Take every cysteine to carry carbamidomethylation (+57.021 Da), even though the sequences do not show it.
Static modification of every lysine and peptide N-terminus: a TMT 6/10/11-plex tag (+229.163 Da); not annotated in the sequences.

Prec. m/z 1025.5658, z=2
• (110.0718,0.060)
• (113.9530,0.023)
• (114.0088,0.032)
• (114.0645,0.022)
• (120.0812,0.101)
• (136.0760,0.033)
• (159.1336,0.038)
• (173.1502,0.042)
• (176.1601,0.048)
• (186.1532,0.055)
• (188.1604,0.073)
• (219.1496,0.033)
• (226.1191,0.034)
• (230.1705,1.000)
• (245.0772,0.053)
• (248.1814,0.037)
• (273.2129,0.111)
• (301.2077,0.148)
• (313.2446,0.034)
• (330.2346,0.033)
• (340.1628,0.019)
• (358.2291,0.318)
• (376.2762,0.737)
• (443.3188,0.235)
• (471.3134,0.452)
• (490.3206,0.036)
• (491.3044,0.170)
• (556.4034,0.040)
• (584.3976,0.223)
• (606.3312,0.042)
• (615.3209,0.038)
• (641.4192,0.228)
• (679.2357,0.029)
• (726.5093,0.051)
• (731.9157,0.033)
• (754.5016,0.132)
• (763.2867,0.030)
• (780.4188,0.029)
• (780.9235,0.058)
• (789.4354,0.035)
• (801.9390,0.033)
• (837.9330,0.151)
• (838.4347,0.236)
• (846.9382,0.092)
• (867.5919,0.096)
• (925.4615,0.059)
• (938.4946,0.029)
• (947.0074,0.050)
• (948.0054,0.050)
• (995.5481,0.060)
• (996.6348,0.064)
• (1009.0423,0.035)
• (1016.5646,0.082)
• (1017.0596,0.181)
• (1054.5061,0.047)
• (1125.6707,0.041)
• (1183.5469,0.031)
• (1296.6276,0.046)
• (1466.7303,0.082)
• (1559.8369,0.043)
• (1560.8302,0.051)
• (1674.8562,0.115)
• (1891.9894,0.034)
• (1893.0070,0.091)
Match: AGLLGLLEEM[Dioxidation]RDDK
Certainty: 85%
Also possible: other, 15%
Mods: dioxidation on M10 | Chemical formula: C82[13C]8H154N20[15N]2O29S | Calculated mass: 2049.1182 Da | Mass error: -0.6 ppm | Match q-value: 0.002 | Precursor neutral mass: 2049.117 Da
Peak identities: y_1 376.2762, y_2 491.3044, y_3 606.3312, y_5 925.4615, y_6 1054.5061, y_7 1183.5469, y_8 1296.6276, y_10 1466.7303, b_1 301.2077, b_2 358.2291, b_3 471.3134, b_4 584.3976, b_5 641.4192, b_6 754.5016, b_7 867.5919, b_8 996.6348, b_9 1125.6707, b_12 1559.8369, b_12^2 780.4188, b_13 1674.8562, b_13^2 837.9330, a_1 273.2129, a_2 330.2346, a_3 443.3188, a_4 556.4034, a_6 726.5093, prec-18^2 1016.5646, prec-17^2 1017.0596, whole tag 230.1705, b_13^2 M+1 838.4347, b_12 M+1 1560.8302

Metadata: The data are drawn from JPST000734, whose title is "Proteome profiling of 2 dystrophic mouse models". The material is from Mus musculus. enzyme=trypsin. Setup: Q Exactive, HCD.